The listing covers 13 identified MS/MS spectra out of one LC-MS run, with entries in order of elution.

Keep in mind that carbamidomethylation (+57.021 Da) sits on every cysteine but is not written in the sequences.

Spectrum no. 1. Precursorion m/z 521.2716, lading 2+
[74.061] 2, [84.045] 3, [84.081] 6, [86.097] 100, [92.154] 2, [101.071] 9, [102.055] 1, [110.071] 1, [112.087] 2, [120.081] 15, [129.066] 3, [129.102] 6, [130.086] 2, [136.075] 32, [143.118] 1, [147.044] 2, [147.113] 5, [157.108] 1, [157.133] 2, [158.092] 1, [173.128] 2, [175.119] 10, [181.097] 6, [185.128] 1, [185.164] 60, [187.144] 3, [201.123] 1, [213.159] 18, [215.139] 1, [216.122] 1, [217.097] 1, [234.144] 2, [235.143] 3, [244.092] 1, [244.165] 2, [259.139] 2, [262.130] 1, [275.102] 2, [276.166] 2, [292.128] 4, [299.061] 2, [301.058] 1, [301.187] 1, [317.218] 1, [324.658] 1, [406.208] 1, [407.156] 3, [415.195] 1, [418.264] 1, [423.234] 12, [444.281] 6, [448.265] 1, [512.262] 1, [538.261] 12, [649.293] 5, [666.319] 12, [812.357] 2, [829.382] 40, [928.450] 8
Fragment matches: 175.119 (y1 +R) | 276.166 (y2 +T) | 423.234 (y3 +F) | 538.261 (y4 +D) | 666.319 (y5 +Q) | 829.382 (y6 +Y) | 415.195 (y6++) | 928.450 (y7 +V) | 213.159 (b2 +IV) | 157.108 (y1-H2O) | 158.092 (y1-NH3) | 259.139 (y2-NH3) | 406.208 (y3-NH3) | 649.293 (y5-NH3) | 324.658 (y5-H2O++) | 812.357 (y6-NH3) | 185.164 (a2) | 512.262 (p-H2O++) | 244.092 (QD internal) | 292.128 (YQ internal) | 407.156 (YQD internal) | 74.061 (T immonium) | 84.045 (Q-NH3 immonium) | 86.097 (L/I immonium) | 101.071 (Q immonium) | 112.087 (R-NH3 immonium) | 120.081 (F immonium) | 136.075 (Y immonium)
Putative peptide: IVYQDFTR (0.99)
Error: -0.4 ppm | Measured neutral mass: 1040.529 Da

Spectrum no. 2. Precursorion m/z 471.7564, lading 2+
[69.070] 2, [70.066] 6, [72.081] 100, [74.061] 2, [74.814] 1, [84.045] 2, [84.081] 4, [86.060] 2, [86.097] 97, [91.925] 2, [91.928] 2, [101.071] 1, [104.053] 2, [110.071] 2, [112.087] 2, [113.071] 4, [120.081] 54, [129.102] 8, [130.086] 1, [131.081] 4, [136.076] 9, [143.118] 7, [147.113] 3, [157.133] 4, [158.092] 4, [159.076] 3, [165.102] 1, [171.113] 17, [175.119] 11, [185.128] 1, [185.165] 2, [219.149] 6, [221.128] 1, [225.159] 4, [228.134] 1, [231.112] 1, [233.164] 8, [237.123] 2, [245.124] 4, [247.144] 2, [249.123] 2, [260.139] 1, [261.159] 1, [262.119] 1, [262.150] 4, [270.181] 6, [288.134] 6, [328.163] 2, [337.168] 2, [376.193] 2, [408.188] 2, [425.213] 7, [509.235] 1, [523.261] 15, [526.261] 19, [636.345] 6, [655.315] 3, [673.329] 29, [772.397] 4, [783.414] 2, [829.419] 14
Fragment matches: 175.119 (y1 +R) | 262.150 (y2 +S) | 425.213 (y3 +Y) | 526.261 (y4 +T) | 673.329 (y5 +F) | 337.168 (y5++) | 772.397 (y6 +V) | 829.419 (y7 +G) | 171.113 (b2 +LG) | 270.181 (b3 +V) | 158.092 (y1-NH3) | 245.124 (y2-NH3) | 408.188 (y3-NH3) | 509.235 (y4-NH3) | 655.315 (y5-H2O) | 328.163 (y5-H2O++) | 143.118 (a2) | 219.149 (VF-CO internal) | 221.128 (FT-CO internal) | 231.112 (FT-H2O internal) | 247.144 (VF internal) | 249.123 (FT internal) | 72.081 (V immonium) | 74.061 (T immonium) | 86.097 (L/I immonium) | 112.087 (R-NH3 immonium) | 120.081 (F immonium) | 136.076 (Y immonium)
Putative peptide: LGVFTYSR (0.99)
Error: +1.3 ppm | Measured neutral mass: 941.498 Da

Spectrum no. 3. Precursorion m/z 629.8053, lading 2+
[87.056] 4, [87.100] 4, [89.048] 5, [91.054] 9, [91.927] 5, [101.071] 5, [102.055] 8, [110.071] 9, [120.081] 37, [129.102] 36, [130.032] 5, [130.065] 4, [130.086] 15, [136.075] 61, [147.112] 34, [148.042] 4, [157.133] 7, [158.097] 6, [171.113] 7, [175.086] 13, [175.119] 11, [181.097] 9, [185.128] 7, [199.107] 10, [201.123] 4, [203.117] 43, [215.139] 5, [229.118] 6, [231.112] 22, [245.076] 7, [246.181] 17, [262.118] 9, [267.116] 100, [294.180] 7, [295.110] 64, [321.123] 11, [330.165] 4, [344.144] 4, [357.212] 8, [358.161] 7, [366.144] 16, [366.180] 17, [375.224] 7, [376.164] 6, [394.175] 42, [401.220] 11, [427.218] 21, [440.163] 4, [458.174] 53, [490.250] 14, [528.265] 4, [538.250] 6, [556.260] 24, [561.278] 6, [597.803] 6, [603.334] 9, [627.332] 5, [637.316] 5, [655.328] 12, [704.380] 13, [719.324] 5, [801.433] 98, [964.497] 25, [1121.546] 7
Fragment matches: 147.112 (y1 +K) | 246.181 (y2 +V) | 375.224 (y3 +E) | 490.250 (y4 +D) | 603.334 (y5 +L) | 704.380 (y6 +T) | 801.433 (y7 +P) | 401.220 (y7++) | 964.497 (y8 +Y) | 295.110 (b2 +M(+15.99)F) | 458.174 (b3 +Y) | 129.102 (y1-H2O) | 130.086 (y1-NH3) | 357.212 (y3-H2O) | 231.112 (b2-CH4SO) | 394.175 (b3-CH4SO) | 440.163 (b3-H2O) | 267.116 (a2) | 597.803 (p-CH4SO++) | 171.113 (PT-CO internal) | 181.097 (PT-H2O internal) | 199.107 (PT internal) | 201.123 (LD-CO internal) | 215.139 (TL internal) | 229.118 (LD internal) | 245.076 (DE internal) | 330.165 (TLD internal) | 344.144 (DEV internal) | 358.161 (LDE internal) | 427.218 (PTLD internal) | 556.260 (PTLDE internal) | 655.328 (PTLDEV internal) | 102.055 (E immonium) | 120.081 (F immonium) | 136.075 (Y immonium)
Putative peptide: M(+15.99)FYPTLDEVK (0.99)
Error: +0.7 ppm | Measured neutral mass: 1257.596 Da

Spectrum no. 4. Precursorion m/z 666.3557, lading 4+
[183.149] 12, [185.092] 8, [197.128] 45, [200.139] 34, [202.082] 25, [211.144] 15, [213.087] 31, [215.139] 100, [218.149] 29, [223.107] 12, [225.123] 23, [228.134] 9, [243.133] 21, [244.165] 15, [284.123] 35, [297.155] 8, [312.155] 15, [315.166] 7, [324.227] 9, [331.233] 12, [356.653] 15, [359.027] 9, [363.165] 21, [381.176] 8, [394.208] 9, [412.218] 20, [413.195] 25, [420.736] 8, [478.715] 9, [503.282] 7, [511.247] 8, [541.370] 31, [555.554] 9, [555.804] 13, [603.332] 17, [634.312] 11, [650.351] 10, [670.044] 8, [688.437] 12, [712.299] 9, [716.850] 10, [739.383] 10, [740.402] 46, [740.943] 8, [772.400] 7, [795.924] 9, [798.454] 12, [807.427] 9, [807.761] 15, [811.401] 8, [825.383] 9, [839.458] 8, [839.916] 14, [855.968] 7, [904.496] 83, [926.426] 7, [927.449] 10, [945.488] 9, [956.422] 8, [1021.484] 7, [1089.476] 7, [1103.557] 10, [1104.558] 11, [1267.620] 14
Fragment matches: 218.149 (y2 +AK) | 331.233 (y3 +I) | 541.370 (y5 +PL) | 688.437 (y6 +F) | 740.943 (y13++) | 798.454 (y14++ +D) | 855.968 (y15++ +D) | 904.496 (y16++ +P) | 603.332 (y16+++) | 740.402 (y20+++) | 807.427 (y22+++ +SN) | 243.133 (b2 +EL) | 200.139 (y2-H2O) | 225.123 (b2-H2O) | 312.155 (b3-H2O) | 215.139 (a2) | 183.149 (PL-CO internal) | 185.092 (PD-CO internal) | 202.082 (SN internal) | 211.144 (PL internal) | 213.087 (PD internal) | 284.123 (PDA internal) | 297.155 (LSN-H2O internal) | 315.166 (LSN internal) | 324.227 (PLI internal) | 412.218 (LSNP internal) | 807.761 (y22+++ M+1)
Putative peptide: ELSNPDAKPDDFVRPGHVFPLIAK (0.90)
Error: +0.8 ppm | Measured neutral mass: 2661.394 Da

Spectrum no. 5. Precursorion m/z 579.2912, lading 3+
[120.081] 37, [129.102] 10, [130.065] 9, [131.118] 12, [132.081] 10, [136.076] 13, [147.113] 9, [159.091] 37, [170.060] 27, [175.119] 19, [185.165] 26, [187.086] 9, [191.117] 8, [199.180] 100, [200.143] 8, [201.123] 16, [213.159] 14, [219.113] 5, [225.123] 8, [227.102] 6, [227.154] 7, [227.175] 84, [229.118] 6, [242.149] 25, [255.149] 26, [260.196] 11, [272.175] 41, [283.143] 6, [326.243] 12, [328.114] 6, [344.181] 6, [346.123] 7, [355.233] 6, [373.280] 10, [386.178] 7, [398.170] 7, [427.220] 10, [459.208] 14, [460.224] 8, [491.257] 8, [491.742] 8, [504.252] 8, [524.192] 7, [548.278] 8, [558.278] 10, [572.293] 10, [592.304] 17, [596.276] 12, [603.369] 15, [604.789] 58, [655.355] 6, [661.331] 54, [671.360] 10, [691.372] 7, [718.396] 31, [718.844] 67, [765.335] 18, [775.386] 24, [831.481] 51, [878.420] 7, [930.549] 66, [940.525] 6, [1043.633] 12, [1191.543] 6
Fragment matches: 175.119 (y1 +R) | 427.220 (y6++) | 491.742 (y7++ +E) | 604.789 (y9++ +PE) | 661.331 (y10++ +I) | 718.844 (y11++ +D) | 775.386 (y12++ +I) | 1191.543 (y9-NH3) | 596.276 (y9-NH3++) | 272.175 (a2) | 136.076 (Y immonium) | 159.091 (W immonium)
Putative peptide: WIDIPEEVREMYR (0.90)
Error: +6.8 ppm | Measured neutral mass: 1734.852 Da

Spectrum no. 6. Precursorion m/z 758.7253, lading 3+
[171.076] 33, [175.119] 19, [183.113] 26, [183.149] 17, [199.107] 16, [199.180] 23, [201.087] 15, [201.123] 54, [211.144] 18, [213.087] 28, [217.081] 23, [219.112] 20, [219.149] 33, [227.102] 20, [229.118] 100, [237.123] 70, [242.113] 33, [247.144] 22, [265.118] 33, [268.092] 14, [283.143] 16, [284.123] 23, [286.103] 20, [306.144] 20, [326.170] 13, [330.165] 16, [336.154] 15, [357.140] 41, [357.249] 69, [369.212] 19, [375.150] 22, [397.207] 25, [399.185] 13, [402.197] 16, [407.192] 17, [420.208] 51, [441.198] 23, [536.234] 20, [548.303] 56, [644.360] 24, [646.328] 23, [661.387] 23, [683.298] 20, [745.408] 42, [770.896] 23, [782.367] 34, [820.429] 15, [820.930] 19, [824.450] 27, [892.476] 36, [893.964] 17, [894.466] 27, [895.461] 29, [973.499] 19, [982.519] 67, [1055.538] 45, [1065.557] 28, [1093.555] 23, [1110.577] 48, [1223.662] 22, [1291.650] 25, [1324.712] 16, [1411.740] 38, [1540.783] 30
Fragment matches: 420.208 (y4) | 548.303 (y5 +K) | 661.387 (y6 +I) | 824.450 (y7 +Y) | 982.519 (y9 +SA) | 1110.577 (y10 +Q) | 1223.662 (y11 +L) | 1324.712 (y12 +T) | 1411.740 (y13 +S) | 1540.783 (y14 +E) | 770.896 (y14++) | 820.429 (y15++ +V) | 893.964 (y16++ +F) | 229.118 (b2 +ID) | 330.165 (b3 +T) | 402.197 (y4-H2O) | 644.360 (y6-NH3) | 1093.555 (y10-NH3) | 399.185 (b4-H2O) | 201.123 (a2) | 306.144 (SAF internal) | 375.150 (DTSA internal) | 407.192 (TSAF internal) | 820.930 (y15++ M+1) | 894.466 (y16++ M+1)
Putative peptide: IDTSAFVESTLQSAYIKGTDK (0.99)
Error: +5.0 ppm | Measured neutral mass: 2273.154 Da
Likely co-fragmented peptide: LLPEGLIVYTEDR (2+), giving 175.119 (y1) | 683.298 (y5) | 782.367 (y6) | 1065.557 (y9) | 1291.650 (y11)

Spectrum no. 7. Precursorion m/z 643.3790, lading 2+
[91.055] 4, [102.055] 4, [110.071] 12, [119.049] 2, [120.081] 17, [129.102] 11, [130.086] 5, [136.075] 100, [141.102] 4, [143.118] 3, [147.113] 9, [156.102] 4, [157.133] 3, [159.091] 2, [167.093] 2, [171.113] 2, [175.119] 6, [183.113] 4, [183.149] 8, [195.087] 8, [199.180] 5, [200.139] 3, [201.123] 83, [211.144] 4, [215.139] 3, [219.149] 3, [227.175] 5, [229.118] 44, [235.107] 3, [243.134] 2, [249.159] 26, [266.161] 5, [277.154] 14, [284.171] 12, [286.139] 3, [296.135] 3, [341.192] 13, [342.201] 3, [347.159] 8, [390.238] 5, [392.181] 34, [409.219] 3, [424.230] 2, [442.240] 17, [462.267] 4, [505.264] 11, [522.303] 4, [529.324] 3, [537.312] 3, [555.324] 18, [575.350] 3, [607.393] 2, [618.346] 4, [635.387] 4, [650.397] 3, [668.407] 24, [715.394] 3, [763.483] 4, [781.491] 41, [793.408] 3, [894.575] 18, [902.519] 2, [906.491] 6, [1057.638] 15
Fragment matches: 147.113 (y1 +K) | 284.171 (y2 +H) | 341.192 (y3 +G) | 442.240 (y4 +T) | 555.324 (y5 +L) | 668.407 (y6 +L) | 781.491 (y7 +L) | 894.575 (y8 +I) | 1057.638 (y9 +Y) | 529.324 (y9++) | 229.118 (b2 +DI) | 392.181 (b3 +Y) | 505.264 (b4 +I) | 618.346 (b5 +L) | 129.102 (y1-H2O) | 130.086 (y1-NH3) | 266.161 (y2-H2O) | 424.230 (y4-H2O) | 537.312 (y5-H2O) | 650.397 (y6-H2O) | 763.483 (y7-H2O) | 201.123 (a2) | 167.093 (GH-CO internal) | 195.087 (GH internal) | 199.180 (IL-CO internal) | 215.139 (LT internal) | 227.175 (IL internal) | 249.159 (IY-CO internal) | 277.154 (IY internal) | 296.135 (TGH internal) | 390.238 (IYI internal) | 409.219 (LTGH internal) | 110.071 (H immonium) | 136.075 (Y immonium)
Putative peptide: DIYILLLTGHK (0.99)
Error: -0.6 ppm | Measured neutral mass: 1284.743 Da

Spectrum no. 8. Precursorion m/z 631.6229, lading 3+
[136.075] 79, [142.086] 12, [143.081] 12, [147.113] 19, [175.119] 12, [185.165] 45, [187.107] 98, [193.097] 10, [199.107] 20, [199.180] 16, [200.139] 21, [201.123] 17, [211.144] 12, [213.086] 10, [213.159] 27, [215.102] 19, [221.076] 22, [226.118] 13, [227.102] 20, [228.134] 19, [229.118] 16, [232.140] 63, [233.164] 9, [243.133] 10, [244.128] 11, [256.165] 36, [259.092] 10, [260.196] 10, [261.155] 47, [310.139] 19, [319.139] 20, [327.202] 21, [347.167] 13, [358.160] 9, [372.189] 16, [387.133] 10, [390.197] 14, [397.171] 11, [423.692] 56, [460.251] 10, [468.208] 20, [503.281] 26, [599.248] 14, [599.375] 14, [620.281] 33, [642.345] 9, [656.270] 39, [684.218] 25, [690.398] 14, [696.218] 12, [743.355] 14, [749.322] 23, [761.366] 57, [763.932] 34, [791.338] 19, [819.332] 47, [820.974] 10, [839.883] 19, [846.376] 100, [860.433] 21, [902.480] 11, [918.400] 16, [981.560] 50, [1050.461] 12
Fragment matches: 147.113 (y1 +K) | 261.155 (y2 +N) | 390.197 (y3 +E) | 503.281 (y4 +L) | 761.366 (y6 +EE) | 860.433 (y7 +V) | 839.883 (y15++) | 215.102 (b2 +DV) | 244.128 (y2-NH3) | 372.189 (y3-H2O) | 743.355 (y6-H2O) | 187.107 (a2) | 310.139 (PPD internal) | 358.160 (VEE internal) | 397.171 (PPDS internal) | 468.208 (PPDSA internal) | 599.248 (PPDSAM internal) | 136.075 (Y immonium)
Putative peptide: DVPPDSAMGYVEELENK (0.90)
Error: -2.2 ppm | Measured neutral mass: 1891.847 Da
Likely co-fragmented peptide: VINISDVTGFPECLDGR (3+), giving 175.119 (y1) | 213.159 (b2) | 232.140 (y2) | 327.202 (b3) | 347.167 (y3) | 460.251 (y4) | 620.281 (y5) | 642.345 (b6) | 749.322 (y6) | 846.376 (y7) | 1050.461 (y9)

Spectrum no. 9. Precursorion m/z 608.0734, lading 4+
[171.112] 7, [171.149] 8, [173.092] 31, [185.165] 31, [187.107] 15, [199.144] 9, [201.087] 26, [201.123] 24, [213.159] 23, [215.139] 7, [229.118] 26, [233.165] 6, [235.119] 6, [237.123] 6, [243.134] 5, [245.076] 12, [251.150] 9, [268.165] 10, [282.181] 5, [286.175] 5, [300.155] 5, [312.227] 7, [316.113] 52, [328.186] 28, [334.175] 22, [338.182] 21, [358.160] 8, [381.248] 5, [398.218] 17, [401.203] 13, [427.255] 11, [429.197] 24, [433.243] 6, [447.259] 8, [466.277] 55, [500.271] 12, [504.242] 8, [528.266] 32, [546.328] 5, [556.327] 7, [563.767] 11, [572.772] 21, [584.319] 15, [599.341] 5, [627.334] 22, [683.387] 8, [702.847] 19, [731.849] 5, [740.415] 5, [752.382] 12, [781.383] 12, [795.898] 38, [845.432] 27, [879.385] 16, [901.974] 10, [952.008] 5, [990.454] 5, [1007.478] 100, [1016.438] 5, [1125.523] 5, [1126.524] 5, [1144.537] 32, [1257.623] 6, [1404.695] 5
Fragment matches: 466.277 (y3 +YRK) | 781.383 (y6 +AED) | 1007.478 (y8 +PE) | 504.242 (y8++) | 1144.537 (y9 +H) | 572.772 (y9++) | 1257.623 (y10 +I) | 1404.695 (y11 +F) | 702.847 (y11++) | 752.382 (y12++ +V) | 795.898 (y13++ +S) | 845.432 (y14++ +V) | 901.974 (y15++ +I) | 201.087 (b2 +AE) | 316.113 (b3 +D) | 429.197 (b4 +L) | 528.266 (b5 +V) | 627.334 (b6 +V) | 740.415 (b7 +I) | 990.454 (y8-NH3) | 1126.524 (y9-H2O) | 563.767 (y9-H2O++) | 173.092 (a2) | 401.203 (a4) | 500.271 (a5) | 599.341 (a6) | 171.149 (VV-CO internal) | 185.165 (LV-CO internal) | 187.107 (VS internal) | 199.144 (VV internal) | 201.123 (DL-CO internal) | 213.159 (LV internal) | 229.118 (DL internal) | 235.119 (HP internal) | 245.076 (ED internal) | 251.150 (IH internal) | 268.165 (VSV-H2O internal) | 286.175 (VSV internal) | 312.227 (LVV internal) | 328.186 (DLV internal) | 334.175 (SVF internal) | 358.160 (EDL internal) | 398.218 (FIH internal) | 427.255 (DLVV internal) | 433.243 (VSVF internal) | 447.259 (SVFI internal)
Putative peptide: AEDLVVIVSVFIHPEAEDYRK (0.99)
Error: +0.3 ppm | Measured neutral mass: 2428.264 Da

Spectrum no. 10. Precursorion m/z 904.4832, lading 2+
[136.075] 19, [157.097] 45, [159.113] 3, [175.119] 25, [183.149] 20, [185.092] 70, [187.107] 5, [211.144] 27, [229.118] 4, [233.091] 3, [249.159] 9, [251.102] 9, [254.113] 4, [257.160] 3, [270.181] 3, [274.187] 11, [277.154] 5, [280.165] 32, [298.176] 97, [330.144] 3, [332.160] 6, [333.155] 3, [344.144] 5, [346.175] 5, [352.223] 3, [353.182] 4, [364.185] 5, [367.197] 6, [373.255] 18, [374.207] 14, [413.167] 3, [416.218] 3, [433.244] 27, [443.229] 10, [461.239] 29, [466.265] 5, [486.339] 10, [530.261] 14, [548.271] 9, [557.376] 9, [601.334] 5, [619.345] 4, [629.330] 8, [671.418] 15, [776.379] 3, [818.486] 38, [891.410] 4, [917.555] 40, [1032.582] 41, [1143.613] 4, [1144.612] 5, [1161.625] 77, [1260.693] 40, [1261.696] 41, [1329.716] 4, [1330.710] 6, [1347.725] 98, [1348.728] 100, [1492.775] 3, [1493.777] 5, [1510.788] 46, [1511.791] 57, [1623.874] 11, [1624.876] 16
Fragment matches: 175.119 (y1 +R) | 274.187 (y2 +V) | 373.255 (y3 +V) | 486.339 (y4 +I) | 557.376 (y5 +A) | 671.418 (y6 +N) | 818.486 (y7 +F) | 917.555 (y8 +V) | 1032.582 (y9 +D) | 1161.625 (y10 +E) | 1260.693 (y11 +V) | 1347.725 (y12 +S) | 1510.788 (y13 +Y) | 1623.874 (y14 +L) | 185.092 (b2 +SP) | 298.176 (b3 +L) | 461.239 (b4 +Y) | 548.271 (b5 +S) | 776.379 (b7 +VE) | 891.410 (b8 +D) | 257.160 (y2-NH3) | 1143.613 (y10-H2O) | 1329.716 (y12-H2O) | 1492.775 (y13-H2O) | 280.165 (b3-H2O) | 443.229 (b4-H2O) | 530.261 (b5-H2O) | 629.330 (b6-H2O) | 157.097 (a2) | 270.181 (a3) | 433.244 (a4) | 159.113 (SV-CO internal) | 183.149 (PL-CO internal) | 187.107 (SV internal) | 211.144 (PL internal) | 229.118 (VE internal) | 233.091 (YS-H2O internal) | 249.159 (LY-CO internal) | 251.102 (YS internal) | 277.154 (LY internal) | 333.155 (FNA internal) | 344.144 (VED internal) | 346.175 (LYS-H2O internal) | 364.185 (LYS internal) | 374.207 (PLY internal) | 136.075 (Y immonium) | 1144.612 (y10-H2O M+1) | 1261.696 (y11 M+1) | 1330.710 (y12-H2O M+1) | 1348.728 (y12 M+1) | 1493.777 (y13-H2O M+1) | 1511.791 (y13 M+1) | 1624.876 (y14 M+1)
Putative peptide: SPLYSVEDVFNAIVVR (0.99)
Error: +0.1 ppm | Measured neutral mass: 1806.952 Da

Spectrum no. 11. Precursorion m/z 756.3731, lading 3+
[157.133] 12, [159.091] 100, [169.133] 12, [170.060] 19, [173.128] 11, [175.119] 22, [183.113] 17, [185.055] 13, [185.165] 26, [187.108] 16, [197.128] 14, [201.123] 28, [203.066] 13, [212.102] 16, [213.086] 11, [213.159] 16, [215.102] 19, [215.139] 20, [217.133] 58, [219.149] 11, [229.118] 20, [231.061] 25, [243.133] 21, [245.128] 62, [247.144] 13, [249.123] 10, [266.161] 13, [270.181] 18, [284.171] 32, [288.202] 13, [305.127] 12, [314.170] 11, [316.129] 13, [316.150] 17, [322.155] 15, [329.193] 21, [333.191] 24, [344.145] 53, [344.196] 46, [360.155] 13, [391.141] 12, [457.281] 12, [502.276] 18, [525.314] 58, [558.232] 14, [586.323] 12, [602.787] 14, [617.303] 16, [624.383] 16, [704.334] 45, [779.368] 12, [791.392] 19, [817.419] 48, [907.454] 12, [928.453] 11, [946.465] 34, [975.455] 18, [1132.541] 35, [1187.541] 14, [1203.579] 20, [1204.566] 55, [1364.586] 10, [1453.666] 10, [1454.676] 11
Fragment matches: 284.171 (y2 +HK) | 502.276 (y4 +AF) | 617.303 (y5 +D) | 704.334 (y6 +S) | 817.419 (y7 +L) | 946.465 (y8 +E) | 1132.541 (y9 +W) | 1203.579 (y10 +A) | 1453.666 (y12 +SY) | 229.118 (b2 +LD) | 266.161 (y2-H2O) | 928.453 (y8-H2O) | 201.123 (a2) | 316.150 (LSD internal) | 344.196 (PFV internal) | 360.155 (DPF internal) | 457.281 (PFVI internal) | 586.323 (PFVIE internal) | 159.091 (W immonium) | 1454.676 (y12 M+1)
Putative peptide: LDPFVIESYAWELSDAFHK (0.99)
Error: +1.2 ppm | Measured neutral mass: 2266.097 Da

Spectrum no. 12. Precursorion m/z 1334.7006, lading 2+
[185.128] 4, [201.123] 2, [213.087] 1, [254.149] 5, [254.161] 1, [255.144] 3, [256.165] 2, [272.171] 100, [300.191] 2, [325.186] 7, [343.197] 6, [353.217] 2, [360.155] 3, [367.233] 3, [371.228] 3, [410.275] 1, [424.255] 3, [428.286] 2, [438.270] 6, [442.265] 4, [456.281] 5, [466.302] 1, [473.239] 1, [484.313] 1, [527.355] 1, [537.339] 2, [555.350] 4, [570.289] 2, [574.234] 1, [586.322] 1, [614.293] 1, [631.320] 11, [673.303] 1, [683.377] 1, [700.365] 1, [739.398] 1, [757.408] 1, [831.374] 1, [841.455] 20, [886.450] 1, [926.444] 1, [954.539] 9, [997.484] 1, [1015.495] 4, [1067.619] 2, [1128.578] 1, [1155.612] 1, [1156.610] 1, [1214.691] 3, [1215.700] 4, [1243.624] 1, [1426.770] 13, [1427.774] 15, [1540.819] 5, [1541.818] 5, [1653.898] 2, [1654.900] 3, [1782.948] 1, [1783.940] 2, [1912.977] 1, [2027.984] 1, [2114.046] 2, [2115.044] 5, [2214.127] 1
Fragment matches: 272.171 (y2 +PR) | 631.320 (y5 +PFD) | 841.455 (y7 +PL) | 954.539 (y8 +L) | 1067.619 (y9 +I) | 1214.691 (y10 +F) | 1426.770 (y12 +PD) | 1540.819 (y13 +N) | 1653.898 (y14 +L) | 1782.948 (y15 +E) | 2114.046 (y18 +SDE) | 185.128 (b2 +AI) | 256.165 (b3 +A) | 343.197 (b4 +S) | 456.281 (b5 +L) | 555.350 (b6 +V) | 757.408 (b8 +SD) | 886.450 (b9 +E) | 1015.495 (b10 +E) | 1128.578 (b11 +L) | 254.161 (y2-H2O) | 255.144 (y2-NH3) | 614.293 (y5-NH3) | 325.186 (b4-H2O) | 438.270 (b5-H2O) | 537.339 (b6-H2O) | 739.398 (b8-H2O) | 997.484 (b10-H2O) | 428.286 (a5) | 527.355 (a6) | 201.123 (SL internal) | 213.087 (PD internal) | 300.191 (SLV internal) | 360.155 (PDF internal) | 371.228 (ASLV internal) | 473.239 (PDFI internal) | 570.289 (PLPFD internal) | 586.322 (PDFIL internal) | 683.377 (PDFILP internal) | 1215.700 (y10 M+1) | 1427.774 (y12 M+1) | 1541.818 (y13 M+1) | 1654.900 (y14 M+1) | 1783.940 (y15 M+1) | 2115.044 (y18 M+1)
Putative peptide: AIASLVSDEELNPDFILPLPFDPR (0.99)
Error: +2.6 ppm | Measured neutral mass: 2667.387 Da

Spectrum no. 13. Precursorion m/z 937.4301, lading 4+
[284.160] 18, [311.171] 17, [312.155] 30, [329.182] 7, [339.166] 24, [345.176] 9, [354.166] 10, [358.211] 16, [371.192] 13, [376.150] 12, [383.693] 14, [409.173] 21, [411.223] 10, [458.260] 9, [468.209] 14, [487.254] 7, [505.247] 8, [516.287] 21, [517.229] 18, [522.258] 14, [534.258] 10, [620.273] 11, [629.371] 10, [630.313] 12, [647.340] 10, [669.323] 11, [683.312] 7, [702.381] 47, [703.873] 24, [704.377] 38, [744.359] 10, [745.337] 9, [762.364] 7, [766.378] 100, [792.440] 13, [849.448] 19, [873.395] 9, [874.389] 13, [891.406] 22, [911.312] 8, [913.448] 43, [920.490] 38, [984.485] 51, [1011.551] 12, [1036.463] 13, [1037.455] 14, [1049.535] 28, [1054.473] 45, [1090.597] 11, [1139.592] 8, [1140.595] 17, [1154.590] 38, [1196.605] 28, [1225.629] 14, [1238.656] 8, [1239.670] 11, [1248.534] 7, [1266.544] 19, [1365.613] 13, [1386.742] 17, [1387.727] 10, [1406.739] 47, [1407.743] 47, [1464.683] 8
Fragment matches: 409.173 (y3 +M(+15.99)DK) | 522.258 (y4 +L) | 669.323 (y5 +F) | 766.378 (y6 +P) | 383.693 (y6++) | 913.448 (y7 +F) | 984.485 (y8 +A) | 1154.590 (y10 +GI) | 1225.629 (y11 +A) | 371.192 (b3 +QLE) | 534.258 (b4 +Y) | 647.340 (b5 +L) | 762.364 (b6 +D) | 891.406 (b7 +E) | 1054.473 (b8 +Y) | 1266.544 (b10 +PD) | 1365.613 (b11 +V) | 1464.683 (b12 +V) | 345.176 (y3-CH4SO) | 458.260 (y4-CH4SO) | 702.381 (y6-CH4SO) | 849.448 (y7-CH4SO) | 920.490 (y8-CH4SO) | 1090.597 (y10-CH4SO) | 354.166 (b3-NH3) | 517.229 (b4-NH3) | 630.313 (b5-NH3) | 744.359 (b6-H2O) | 745.337 (b6-NH3) | 873.395 (b7-H2O) | 874.389 (b7-NH3) | 1036.463 (b8-H2O) | 1037.455 (b8-NH3) | 1248.534 (b10-H2O) | 312.155 (PDV internal) | 358.211 (PFL internal) | 376.150 (YPD internal) | 411.223 (PDVV internal) | 505.247 (PFLM(+15.99) internal) | 620.273 (PFLM(+15.99)D internal)
Putative peptide: QLEYLDEYPDVVFACCGGGSNFAGIAFPFLM(+15.99)DK (0.99)
Error: +3.6 ppm | Measured neutral mass: 3745.691 Da

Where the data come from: Sample details: organism: SEM1b microbial consortium (Ruminiclostridium thermocellum, Coprothermobacter proteolyticus, Methanothermobacter thermautotrophicus and others); material: cells from culture; medium: spruce cellulose medium; time: 18 h. The peptides result from digestion with trypsin. The spectra come from Q Exactive, and fragmentation was by HCD.